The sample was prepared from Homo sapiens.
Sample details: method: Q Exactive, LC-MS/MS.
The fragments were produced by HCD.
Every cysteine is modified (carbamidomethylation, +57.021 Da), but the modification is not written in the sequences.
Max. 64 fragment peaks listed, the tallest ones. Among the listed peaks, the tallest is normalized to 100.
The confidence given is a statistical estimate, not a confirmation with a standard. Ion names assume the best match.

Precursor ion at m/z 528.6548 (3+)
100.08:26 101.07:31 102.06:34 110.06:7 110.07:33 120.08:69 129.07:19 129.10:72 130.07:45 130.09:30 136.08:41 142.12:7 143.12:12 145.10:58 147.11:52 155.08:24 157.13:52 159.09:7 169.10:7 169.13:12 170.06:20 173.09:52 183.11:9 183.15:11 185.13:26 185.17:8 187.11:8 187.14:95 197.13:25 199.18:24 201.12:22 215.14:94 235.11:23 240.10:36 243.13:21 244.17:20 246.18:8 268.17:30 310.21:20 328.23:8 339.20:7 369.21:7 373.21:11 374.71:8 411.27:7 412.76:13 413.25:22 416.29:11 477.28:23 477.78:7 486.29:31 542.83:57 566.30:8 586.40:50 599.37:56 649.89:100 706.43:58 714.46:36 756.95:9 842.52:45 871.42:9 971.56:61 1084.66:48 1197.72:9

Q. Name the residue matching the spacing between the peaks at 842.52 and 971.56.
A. The distance between the peaks is 129.04, which fits the residue mass of glutamate (E), 129.04.

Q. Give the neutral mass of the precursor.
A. Evaluating 3 × (m/z − 1.00728) gives 1582.943 Da.

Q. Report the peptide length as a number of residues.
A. It has 14 residues.

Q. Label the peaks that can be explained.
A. 147.11 is y1 +K | 416.29 is y3 +IR | 586.40 is y5 +GL | 714.46 is y6 +Q | 842.52 is y7 +Q | 971.56 is y8 +E | 486.29 is y8++ | 1084.66 is y9 +L | 542.83 is y9++ | 1197.72 is y10 +L | 599.37 is y10++ | 649.89 is y11++ +T | 706.43 is y12++ +L | 756.95 is y13++ +T | 173.09 is b2 +AT | 129.10 is y1-H2O | 130.09 is y1-NH3 | 413.25 is y7-NH3++ | 477.28 is y8-H2O++ | 477.78 is y8-NH3++ | 155.08 is b2-H2O | 268.17 is b3-H2O | 369.21 is b4-H2O | 145.10 is a2 | 187.14 is int. TL-CO | 197.13 is int. TL-H2O | 215.14 is int. TL | 243.13 is int. LE | 101.07 is immonium Q | 102.06 is immonium E

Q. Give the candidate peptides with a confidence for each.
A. ATLTLLEQQGLIRK (prob. 99%)

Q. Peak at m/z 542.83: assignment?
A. The peak at m/z 542.83 belongs to y9++, i.e. the last 9 residues (LEQQGLIRK), charge 2+.